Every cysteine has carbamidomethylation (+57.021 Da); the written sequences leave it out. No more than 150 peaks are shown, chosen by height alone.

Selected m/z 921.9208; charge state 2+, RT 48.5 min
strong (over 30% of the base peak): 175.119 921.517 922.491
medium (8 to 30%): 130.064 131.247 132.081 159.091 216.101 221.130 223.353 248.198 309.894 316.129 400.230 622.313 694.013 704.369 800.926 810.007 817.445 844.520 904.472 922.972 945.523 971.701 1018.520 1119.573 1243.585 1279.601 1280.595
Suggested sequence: WETFCTNSLGETNKR
How sure: 0.99
Precursor mass error: -5.2 ppm | Backbone bonds with an ion: 8 of 14 | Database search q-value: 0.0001 | Protein: Serine/threonine-protein phosphatase 6 regulatory subunit 3 (Ppp6r3, Q922D4) | Stretches of unproven order: W1-E2, T3-F4, G10-K14
Fragment ions:
mz,ion
159.091,W immonium
175.119,y1
316.129,b2
400.230,y3-NH3
704.369,y6
817.445,y7
904.472,y8
1018.520,y9
1119.573,y10
1279.601,y11
1280.595,y11+i

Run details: The sample was obtained from Mus musculus. The sample: material: male germ cells; fraction: fraction 3. Enzyme: trypsin. Acquisition: HCD on Q Exactive HF.